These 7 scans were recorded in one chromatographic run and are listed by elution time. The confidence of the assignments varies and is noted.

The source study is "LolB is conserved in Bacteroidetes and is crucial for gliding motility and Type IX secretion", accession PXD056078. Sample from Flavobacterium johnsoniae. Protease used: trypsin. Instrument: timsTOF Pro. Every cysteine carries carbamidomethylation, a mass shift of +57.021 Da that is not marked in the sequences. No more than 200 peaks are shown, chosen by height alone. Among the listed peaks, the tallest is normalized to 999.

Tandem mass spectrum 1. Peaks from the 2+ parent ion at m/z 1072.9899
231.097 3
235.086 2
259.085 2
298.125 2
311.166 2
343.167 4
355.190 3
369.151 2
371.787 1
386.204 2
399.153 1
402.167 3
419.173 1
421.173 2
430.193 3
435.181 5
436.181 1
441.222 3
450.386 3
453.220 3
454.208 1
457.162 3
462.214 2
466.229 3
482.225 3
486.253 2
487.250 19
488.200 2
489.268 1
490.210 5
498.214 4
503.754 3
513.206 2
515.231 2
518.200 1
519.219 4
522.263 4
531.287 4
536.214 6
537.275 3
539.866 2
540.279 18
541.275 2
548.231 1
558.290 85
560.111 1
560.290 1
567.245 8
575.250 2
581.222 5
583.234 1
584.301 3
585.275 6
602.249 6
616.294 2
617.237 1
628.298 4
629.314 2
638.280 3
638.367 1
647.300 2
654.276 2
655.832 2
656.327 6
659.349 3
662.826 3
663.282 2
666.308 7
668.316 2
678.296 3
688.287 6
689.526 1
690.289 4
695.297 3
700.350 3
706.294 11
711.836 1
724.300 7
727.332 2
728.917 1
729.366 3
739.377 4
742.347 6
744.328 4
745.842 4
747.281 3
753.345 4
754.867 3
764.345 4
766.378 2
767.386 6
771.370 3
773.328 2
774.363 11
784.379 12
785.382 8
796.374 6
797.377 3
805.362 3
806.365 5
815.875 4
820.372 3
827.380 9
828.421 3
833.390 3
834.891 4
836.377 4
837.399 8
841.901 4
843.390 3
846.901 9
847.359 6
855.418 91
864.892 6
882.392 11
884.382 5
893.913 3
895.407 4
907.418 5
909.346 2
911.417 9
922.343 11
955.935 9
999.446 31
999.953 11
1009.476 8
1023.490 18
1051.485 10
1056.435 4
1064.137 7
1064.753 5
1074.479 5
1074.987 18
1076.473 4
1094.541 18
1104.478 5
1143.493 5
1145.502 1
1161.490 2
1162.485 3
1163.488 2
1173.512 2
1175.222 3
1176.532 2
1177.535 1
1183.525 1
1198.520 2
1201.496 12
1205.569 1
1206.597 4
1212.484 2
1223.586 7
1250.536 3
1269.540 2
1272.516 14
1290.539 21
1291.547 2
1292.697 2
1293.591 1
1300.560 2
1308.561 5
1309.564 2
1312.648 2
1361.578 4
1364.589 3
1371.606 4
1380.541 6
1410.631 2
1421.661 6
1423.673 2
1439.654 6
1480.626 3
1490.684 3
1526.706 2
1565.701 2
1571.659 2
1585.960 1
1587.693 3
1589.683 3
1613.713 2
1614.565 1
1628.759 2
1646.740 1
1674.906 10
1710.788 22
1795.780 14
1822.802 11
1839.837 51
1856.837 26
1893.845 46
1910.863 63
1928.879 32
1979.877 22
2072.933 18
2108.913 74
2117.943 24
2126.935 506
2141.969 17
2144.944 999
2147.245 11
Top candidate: KAEGTAPEAPAAESEST[-18.0106]TEASE (speculative, 10%); alternatively KAEGTAPEAPAAESESTT[-18.0106]EASE (speculative, 10%); alternatively KAEGTAPEAPAAESES[-18.0106]TTEASE (speculative, 5%); alternatively something unlisted (fair, 75%)
Peak labels (first sequence): p (2144.944); b9 (855.418); b6 (558.290); b20 (1910.863); b19 (1839.837); b20-NH3 (1893.845); b21^2 (999.446); b18 (1710.788); b21-H2O (1979.877); y13 (1290.539); b5 (487.250); b6-H2O (540.279); b12 (1094.541); y13-H2O (1272.516); b8 (784.379); b19-NH3 (1822.802); b21^2+i (999.953); y7 (706.294); b19-H2O^2 (911.417); b18-H2O^2 (846.901); b20^2 (955.935); b9-H2O (837.399); b8+i (785.382); b13 (1223.586); y5 (536.214); b17-H2O^2 (796.374); y7-H2O (688.287); b15 (1439.654); b15-H2O (1421.661); y4 (435.181); y14 (1361.578); b11-NH3^2 (503.754); y16 (1587.693); b17^2 (805.362); int PEAPA (466.229); b4 (386.204); b16 (1526.706); b3-H2O (311.166); b14-NH3^2 (647.300); b8-H2O (766.378); y13+i (1291.547); b15-NH3^2 (711.836); b14-NH3 (1293.591); y5-H2O (518.200); y4+i (436.181); b13-H2O (1205.569)

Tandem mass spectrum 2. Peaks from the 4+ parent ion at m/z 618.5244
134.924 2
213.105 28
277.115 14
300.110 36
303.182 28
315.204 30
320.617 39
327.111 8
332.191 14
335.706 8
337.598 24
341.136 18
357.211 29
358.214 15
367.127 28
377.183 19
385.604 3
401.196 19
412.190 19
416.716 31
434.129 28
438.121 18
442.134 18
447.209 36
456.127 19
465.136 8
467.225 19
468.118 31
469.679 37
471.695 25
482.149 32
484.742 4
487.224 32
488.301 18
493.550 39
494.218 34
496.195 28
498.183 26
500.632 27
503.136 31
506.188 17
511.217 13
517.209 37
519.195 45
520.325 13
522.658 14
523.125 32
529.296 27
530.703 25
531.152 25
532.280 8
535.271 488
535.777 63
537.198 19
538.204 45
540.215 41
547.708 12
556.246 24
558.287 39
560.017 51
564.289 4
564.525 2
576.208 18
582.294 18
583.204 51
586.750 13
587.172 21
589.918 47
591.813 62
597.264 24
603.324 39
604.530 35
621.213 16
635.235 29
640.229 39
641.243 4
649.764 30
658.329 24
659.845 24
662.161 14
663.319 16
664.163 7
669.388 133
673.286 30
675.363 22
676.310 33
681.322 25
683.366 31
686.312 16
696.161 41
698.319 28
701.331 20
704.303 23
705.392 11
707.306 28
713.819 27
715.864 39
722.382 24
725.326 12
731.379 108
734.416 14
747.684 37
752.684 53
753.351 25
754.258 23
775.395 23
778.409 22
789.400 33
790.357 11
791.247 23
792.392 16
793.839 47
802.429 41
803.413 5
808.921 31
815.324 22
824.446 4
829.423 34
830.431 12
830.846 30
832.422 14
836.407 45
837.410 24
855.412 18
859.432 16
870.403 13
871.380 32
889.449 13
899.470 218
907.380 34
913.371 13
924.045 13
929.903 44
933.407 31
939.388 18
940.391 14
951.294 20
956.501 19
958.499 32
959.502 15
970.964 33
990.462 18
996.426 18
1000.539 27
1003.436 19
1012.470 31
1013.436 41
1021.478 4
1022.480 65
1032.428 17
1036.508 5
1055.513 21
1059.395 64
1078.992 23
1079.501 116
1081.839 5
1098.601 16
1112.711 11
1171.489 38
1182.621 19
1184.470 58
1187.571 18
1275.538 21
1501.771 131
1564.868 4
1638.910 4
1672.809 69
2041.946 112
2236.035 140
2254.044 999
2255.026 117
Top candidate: GCPDTD[-18.0106]GDGIADKDDKCPTVAGPK (speculative, 10%); alternatively GCPDTDGD[-18.0106]GIADKDDKCPTVAGPK (speculative, 10%); alternatively GCPDTDGDGIAD[-18.0106]KDDKCPTVAGPK (speculative, 5%); alternatively GCPDT[-18.0106]DGDGIADKDDKCPTVAGPK (speculative, 5%); alternatively something unlisted (fair, 70%)
Peak labels (first sequence): y22 (2254.044); y22-H2O (2236.035); y7 (669.388); y20 (2041.946); y16^2 (836.407); y13^2 (715.864); y8 (829.423); y19^2 (970.964); y20-H2O^2 (1012.470); y20^3 (681.322); y12^2 (658.329); y21^2 (1078.992); y10-NH3 (1055.513); y11 (1187.571); y8+i (830.431); y20^2 (1021.478)

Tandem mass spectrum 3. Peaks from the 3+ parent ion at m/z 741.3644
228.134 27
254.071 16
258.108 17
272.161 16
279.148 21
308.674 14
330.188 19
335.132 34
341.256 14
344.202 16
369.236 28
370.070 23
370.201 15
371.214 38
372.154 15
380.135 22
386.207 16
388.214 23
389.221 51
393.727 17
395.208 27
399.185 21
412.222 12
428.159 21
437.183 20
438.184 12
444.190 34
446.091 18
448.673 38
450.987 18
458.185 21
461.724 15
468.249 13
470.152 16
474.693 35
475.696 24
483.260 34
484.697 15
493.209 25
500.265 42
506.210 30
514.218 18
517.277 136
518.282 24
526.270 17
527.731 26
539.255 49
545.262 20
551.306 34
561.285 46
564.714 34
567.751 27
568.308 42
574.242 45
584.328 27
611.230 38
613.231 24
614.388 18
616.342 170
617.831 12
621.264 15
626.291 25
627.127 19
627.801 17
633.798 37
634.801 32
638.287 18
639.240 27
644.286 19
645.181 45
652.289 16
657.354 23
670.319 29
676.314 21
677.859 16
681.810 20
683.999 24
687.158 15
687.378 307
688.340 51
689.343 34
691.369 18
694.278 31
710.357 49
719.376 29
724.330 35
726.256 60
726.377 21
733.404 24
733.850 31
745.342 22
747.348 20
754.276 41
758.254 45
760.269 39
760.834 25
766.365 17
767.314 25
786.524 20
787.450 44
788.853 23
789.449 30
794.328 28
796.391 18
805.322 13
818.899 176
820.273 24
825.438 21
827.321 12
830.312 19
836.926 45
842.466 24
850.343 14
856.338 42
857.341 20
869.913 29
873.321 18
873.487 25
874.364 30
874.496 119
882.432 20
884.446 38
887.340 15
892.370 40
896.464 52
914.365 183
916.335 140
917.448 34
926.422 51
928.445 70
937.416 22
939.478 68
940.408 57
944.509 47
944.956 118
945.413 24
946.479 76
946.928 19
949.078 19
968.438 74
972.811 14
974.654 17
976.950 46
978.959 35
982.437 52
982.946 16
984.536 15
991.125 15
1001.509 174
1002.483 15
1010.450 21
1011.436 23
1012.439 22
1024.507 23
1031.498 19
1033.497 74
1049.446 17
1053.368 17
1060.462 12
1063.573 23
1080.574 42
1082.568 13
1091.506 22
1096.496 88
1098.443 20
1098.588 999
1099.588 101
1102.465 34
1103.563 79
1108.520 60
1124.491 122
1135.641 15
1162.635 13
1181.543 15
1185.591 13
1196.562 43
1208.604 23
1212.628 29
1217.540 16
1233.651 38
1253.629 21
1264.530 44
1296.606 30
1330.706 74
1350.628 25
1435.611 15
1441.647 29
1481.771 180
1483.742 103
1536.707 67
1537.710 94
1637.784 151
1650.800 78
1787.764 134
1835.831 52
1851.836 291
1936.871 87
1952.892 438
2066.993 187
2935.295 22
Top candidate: GVITDSDGM[+15.9949]PLPGASVAVQGGQK with a sodium ion in place of a proton (+21.982 Da); the site is not settled (good, 90%)
Peak labels: y12 (1098.588); y20 (1952.892); y7 (687.378); y19 (1851.836); b9 (914.365); y6 (616.342); y5 (517.277); b11 (1124.491); y20-CH4SO^2 (944.956); y12+i (1099.588); a11 (1096.496); y20-NH3^2 (968.438); y21^2 (1033.497); y4 (389.221); y19^2 (926.422); y10 (944.509); y20^2 (976.950); y12-H2O (1080.574); y15-H2O^2 (719.376); int VQ (228.134); y9 (873.487); b8 (767.314); y5+i (518.282); y21-H2O^2 (1024.507); y8^2 (393.727); y6^2 (308.674); int PGASV (412.222)

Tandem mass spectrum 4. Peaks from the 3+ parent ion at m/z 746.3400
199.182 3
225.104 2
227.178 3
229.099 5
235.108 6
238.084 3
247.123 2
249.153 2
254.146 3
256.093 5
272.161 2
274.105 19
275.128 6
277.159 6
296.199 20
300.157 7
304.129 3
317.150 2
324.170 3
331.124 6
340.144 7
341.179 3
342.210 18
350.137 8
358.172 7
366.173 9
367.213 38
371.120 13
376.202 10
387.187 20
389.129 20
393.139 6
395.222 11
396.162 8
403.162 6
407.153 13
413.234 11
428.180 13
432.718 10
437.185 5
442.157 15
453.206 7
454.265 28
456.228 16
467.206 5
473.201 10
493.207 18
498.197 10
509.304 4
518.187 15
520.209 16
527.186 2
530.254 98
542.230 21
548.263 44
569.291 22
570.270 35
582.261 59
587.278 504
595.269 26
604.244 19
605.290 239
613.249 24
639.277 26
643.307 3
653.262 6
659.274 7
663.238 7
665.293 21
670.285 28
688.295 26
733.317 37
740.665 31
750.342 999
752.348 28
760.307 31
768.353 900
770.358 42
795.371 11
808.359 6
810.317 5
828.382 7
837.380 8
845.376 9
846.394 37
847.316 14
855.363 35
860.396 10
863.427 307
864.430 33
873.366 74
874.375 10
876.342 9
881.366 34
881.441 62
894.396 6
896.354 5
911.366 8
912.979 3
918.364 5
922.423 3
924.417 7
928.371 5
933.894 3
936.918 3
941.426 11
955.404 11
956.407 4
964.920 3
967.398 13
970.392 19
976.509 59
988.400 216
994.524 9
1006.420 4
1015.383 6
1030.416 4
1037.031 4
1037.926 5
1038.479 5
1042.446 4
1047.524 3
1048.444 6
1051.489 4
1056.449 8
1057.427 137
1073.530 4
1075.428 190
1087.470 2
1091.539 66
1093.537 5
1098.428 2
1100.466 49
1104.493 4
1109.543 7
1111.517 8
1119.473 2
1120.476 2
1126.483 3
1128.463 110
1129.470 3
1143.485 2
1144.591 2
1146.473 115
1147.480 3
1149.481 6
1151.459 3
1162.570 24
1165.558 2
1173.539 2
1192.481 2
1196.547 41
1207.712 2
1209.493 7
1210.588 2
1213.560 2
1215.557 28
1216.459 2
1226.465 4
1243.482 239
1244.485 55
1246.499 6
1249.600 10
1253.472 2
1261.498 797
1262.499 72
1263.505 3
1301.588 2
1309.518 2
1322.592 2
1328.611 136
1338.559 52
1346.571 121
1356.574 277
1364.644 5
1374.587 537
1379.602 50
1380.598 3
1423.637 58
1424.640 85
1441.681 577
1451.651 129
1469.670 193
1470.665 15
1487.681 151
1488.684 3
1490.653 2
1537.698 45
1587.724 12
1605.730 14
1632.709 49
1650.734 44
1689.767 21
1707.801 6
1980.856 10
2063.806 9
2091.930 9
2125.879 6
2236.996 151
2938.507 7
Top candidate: LDHSEGSFDSADLIYGGDT[-18.0106]QK (tentative, 50%); alternatively LDHSEGSFDSADLIYGGD[-18.0106]TQK (speculative, 35%); alternatively something unlisted (speculative, 15%)
Taxon: Flavobacterium johnsoniae
Peak labels (first sequence): y7 (750.342); b12 (1261.498); b13 (1374.587); y6 (587.278); y8 (863.427); b13-H2O (1356.574); b12-H2O (1243.482); b9 (988.400); b14-H2O (1469.670); b10 (1075.428); p (2236.996); b14 (1487.681); b10-H2O (1057.427); b11 (1146.473); b11-H2O (1128.463); y5 (530.254); b8 (873.366); b12+i (1262.499); y10 (1091.539); b5 (582.261); y9 (976.509); b12-H2O+i (1244.485); b15-H2O (1632.709); b15 (1650.734); y7-NH3 (733.317); y8-NH3 (846.394); b8-H2O (855.363); y8+i (864.430); p-NH3^3 (740.665); b6 (639.277); y11 (1162.570); b16-H2O (1689.767); int SADL (387.187); int DSAD (389.129); b9-H2O (970.392); int SEG (274.105); b14-H2O+i (1470.665); int GSFD (407.153); b8-H2O^2 (428.180); y12 (1249.600); b8+i (874.375); b3 (366.173); b16-H2O^2 (845.376); int SFD (350.137); b4 (453.206); y16^2 (828.382); int ADL (300.157); int SF (235.108); int YGGD (393.139); b8^2 (437.185); y13 (1364.644); int GDT[-18.0106] (256.093); y10-H2O (1073.530); b11-H2O+i (1129.470); y3-NH3 (341.179); b14+i (1488.684); int GDT[-18.0106]-H2O (238.084); b12+2i (1263.505); b11+i (1147.480)

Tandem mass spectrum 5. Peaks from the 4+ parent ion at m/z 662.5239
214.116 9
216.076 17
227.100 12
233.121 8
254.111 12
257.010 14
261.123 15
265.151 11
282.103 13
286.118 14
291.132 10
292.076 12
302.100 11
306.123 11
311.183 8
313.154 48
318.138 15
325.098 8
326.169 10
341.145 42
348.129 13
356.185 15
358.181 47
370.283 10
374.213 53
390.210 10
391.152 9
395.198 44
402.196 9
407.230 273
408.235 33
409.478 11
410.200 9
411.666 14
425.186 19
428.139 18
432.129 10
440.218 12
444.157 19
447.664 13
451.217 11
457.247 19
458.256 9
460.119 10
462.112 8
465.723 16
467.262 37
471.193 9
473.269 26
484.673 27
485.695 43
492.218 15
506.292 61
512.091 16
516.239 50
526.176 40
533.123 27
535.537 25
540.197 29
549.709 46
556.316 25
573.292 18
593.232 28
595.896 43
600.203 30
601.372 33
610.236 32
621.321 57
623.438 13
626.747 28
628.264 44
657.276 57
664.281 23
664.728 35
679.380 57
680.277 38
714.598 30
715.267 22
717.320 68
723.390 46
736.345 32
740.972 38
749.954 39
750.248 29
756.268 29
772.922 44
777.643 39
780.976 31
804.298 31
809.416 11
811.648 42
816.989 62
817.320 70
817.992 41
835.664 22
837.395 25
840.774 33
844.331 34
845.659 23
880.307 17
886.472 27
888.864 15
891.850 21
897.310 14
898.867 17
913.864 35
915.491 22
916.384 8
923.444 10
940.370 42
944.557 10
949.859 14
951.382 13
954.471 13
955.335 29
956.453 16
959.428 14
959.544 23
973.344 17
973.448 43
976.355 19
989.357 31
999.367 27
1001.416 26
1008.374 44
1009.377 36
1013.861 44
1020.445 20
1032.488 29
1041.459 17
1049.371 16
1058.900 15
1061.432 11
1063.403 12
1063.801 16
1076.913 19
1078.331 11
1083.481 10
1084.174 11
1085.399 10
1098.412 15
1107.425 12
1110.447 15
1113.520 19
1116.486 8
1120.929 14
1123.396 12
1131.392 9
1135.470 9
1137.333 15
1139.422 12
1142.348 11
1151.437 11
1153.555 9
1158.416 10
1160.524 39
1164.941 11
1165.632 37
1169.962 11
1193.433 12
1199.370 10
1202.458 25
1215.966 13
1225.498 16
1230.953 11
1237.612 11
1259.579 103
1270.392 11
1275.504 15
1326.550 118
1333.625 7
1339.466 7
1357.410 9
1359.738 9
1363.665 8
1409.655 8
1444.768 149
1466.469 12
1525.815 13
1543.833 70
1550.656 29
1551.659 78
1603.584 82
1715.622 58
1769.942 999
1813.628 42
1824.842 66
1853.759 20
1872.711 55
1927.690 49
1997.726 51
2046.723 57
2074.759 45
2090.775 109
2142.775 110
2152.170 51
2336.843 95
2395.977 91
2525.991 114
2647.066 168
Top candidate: VVNDKPDFECMVEGHTDDVPYK + an iron(III) ion in place of three protons (+52.911 Da) (site open) (good, 90%)
Taxon: Flavobacterium johnsoniae
Peak labels: y3 (407.230); p (2647.066); y11 (1259.579); y20^3+i (817.320); y20^3 (816.989); y4 (506.292); y5 (621.321); y9^2 (516.239); y17-NH3 (2074.759); b17^2 (1013.861); y10 (1160.524); y3+i (408.235); y6 (736.345); y16-NH3^2 (989.357); b18^3 (714.598); y13 (1550.656); b9-H2O^2 (540.197); y7 (837.395); b5 (556.316); y8-H2O (956.453); y18^2 (1110.447); b15-NH3^2 (897.310); b19^2 (1120.929); y20-H2O^2 (1215.966); b4-H2O (410.200)

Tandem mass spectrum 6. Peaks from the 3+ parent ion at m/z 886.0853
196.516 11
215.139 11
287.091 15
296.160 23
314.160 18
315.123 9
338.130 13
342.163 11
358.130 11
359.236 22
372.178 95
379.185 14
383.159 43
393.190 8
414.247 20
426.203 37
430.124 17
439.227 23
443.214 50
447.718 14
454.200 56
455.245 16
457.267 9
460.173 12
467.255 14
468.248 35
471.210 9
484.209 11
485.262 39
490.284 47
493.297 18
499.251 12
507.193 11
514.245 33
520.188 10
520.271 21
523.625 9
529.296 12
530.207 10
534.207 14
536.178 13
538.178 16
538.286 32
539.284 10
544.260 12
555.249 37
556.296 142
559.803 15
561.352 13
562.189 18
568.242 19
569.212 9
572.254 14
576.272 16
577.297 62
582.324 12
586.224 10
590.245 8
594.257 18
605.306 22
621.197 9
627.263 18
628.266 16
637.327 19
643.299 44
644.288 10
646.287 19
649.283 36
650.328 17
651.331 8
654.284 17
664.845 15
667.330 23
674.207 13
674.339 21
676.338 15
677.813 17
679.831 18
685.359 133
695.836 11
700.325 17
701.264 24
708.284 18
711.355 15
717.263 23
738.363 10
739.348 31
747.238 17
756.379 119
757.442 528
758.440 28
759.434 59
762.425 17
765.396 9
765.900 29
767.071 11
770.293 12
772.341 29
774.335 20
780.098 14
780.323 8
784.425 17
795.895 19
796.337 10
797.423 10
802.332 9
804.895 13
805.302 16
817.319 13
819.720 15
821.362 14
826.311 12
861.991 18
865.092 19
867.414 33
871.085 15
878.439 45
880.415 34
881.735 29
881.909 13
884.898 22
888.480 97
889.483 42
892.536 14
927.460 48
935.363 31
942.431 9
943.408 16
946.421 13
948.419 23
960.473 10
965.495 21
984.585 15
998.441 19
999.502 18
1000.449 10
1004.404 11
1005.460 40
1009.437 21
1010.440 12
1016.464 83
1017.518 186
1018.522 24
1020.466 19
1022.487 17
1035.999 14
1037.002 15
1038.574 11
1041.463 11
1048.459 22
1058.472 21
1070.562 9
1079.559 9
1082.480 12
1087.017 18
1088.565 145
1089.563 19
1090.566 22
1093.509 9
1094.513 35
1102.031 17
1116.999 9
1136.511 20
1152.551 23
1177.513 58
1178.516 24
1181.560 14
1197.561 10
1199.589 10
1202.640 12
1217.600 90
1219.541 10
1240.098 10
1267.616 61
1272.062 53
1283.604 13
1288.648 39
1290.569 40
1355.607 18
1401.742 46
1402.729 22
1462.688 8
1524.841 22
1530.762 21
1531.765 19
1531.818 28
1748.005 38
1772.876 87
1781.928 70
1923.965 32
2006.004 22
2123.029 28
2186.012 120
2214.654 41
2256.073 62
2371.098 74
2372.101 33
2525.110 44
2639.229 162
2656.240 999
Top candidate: unidentified

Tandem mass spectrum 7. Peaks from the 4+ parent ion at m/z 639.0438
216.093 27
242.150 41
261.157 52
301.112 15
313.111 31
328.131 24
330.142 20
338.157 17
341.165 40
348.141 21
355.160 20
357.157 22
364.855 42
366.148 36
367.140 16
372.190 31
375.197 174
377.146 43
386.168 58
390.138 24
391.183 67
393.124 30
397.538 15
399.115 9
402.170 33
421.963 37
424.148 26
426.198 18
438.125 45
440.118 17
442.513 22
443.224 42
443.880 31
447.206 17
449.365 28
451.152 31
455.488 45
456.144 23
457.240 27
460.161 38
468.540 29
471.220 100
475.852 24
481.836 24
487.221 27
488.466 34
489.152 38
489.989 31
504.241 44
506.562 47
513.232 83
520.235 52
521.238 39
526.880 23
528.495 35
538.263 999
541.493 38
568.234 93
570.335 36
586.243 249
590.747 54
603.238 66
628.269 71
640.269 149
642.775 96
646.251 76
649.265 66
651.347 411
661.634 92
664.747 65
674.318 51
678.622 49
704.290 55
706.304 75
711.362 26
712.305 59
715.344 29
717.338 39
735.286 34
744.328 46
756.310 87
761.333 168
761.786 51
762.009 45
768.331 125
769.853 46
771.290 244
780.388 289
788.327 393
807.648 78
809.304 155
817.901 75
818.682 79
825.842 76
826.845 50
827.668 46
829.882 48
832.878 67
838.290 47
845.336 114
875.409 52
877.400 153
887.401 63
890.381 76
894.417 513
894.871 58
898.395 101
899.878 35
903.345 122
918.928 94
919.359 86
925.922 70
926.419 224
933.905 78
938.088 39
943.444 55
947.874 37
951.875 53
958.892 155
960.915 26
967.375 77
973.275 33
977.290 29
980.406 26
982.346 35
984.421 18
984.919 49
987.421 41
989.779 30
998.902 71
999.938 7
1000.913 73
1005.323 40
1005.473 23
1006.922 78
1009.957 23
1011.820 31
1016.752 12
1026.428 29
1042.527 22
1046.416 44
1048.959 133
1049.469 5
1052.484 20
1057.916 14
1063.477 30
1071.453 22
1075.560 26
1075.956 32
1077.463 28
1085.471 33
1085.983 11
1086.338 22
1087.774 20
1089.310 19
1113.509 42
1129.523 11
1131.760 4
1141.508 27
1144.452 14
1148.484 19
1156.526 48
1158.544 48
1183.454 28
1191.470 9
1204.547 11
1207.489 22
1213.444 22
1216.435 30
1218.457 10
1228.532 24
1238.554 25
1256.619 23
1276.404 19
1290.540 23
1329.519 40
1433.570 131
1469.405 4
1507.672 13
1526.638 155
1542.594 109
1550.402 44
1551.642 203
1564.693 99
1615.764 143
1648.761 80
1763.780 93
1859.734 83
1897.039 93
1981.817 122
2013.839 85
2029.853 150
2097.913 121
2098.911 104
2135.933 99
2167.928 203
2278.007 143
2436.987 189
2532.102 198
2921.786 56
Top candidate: LGDNADMAMIELVDFNELYNGGK plus an aluminium ion in place of three protons (+23.958 Da), site not determined (good, 90%)
Taxon: Flavobacterium johnsoniae
Peak labels: y5 (538.263); y8 (894.417); y6 (651.347); b8 (788.327); y7 (780.388); b6 (586.243); b8-NH3 (771.290); y4 (375.197); y13^2 (761.333); y8-NH3 (877.400); b5 (471.220); y19-H2O (2135.933); y16^2 (918.928); b6-H2O (568.234); b9 (919.359); y14^2 (817.901); y10^2 (590.747); y3 (261.157); a5 (443.224); y19^2 (1077.463); int DNA (301.112); b11-NH3 (1144.452)